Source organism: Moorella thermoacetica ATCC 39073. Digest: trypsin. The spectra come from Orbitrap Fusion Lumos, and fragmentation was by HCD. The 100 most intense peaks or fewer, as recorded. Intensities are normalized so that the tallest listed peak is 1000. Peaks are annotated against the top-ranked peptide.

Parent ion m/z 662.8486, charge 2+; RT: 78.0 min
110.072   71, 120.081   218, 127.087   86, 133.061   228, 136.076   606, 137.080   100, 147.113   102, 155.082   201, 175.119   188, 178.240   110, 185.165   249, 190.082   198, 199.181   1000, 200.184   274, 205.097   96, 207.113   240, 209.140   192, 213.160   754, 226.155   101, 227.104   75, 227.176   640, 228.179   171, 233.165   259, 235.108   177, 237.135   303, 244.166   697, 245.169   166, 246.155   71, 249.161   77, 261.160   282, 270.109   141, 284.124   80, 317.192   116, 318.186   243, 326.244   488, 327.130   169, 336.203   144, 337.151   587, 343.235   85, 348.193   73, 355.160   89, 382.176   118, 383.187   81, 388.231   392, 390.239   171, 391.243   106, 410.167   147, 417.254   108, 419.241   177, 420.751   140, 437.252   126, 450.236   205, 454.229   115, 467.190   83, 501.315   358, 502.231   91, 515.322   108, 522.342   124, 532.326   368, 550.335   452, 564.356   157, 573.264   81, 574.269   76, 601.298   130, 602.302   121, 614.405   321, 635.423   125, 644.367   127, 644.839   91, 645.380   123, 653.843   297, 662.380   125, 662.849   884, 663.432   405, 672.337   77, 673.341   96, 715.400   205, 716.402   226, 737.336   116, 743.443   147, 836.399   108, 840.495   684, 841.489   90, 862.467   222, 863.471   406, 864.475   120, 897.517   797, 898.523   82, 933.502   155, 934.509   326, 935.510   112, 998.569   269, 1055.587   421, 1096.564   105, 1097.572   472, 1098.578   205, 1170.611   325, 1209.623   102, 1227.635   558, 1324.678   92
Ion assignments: y1 +R (175.119); y2 +A (246.155); y3 +A (317.192); y4 +A (388.231); y5 +I (501.315); y6 +L (614.405); y7 +E (743.443); y8 +P (840.495); y8²⁺ (420.751); y9 +G (897.517); y10 +T (998.569); y11 +G (1055.587); y12 +D (1170.611); y13 +G (1227.635); b2 +PG (155.082); b3 +D (270.109); b4 +G (327.130); y13-H2O (1209.623); b5-H2O (410.167); b6-H2O (467.190); a2 (127.087); parent-H2O²⁺ (653.843); parent²⁺ (662.849); GPE internal (284.124); y9 isotope (898.523)
Leading candidate: PGDGTGPELIAAAR
Confidence: confident, 99%
Formula: C56H93N17O20; Mass error: +3.3 ppm; Bond coverage: 13 of 13; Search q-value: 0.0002; Observed mass: 1323.683 Da; Peptide ends: one end was not made by the enzyme; Residues whose order the peaks leave open: none